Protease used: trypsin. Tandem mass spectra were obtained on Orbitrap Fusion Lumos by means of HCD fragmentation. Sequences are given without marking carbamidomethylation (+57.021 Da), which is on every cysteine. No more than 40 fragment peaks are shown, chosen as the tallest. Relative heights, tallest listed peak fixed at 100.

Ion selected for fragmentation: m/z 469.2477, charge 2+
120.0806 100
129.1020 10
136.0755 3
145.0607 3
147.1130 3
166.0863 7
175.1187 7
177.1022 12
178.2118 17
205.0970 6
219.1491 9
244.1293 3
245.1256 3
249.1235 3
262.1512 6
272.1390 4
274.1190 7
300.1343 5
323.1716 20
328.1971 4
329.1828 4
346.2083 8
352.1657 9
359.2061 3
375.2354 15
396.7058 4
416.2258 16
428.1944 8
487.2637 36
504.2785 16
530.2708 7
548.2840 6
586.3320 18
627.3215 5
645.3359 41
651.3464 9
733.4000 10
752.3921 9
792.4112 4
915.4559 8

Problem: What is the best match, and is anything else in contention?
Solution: GFFVAGPSR (confidence 99%)

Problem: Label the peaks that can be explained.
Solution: 120.0806 F immonium, 175.1187 y1, 177.1022 a2, 205.0970 b2, 245.1256 y2-NH3, 262.1512 y2, 352.1657 b3, 359.2061 y3, 416.2258 y4, 487.2637 y5, 586.3320 y6, 733.4000 y7

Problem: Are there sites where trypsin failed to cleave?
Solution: No, none.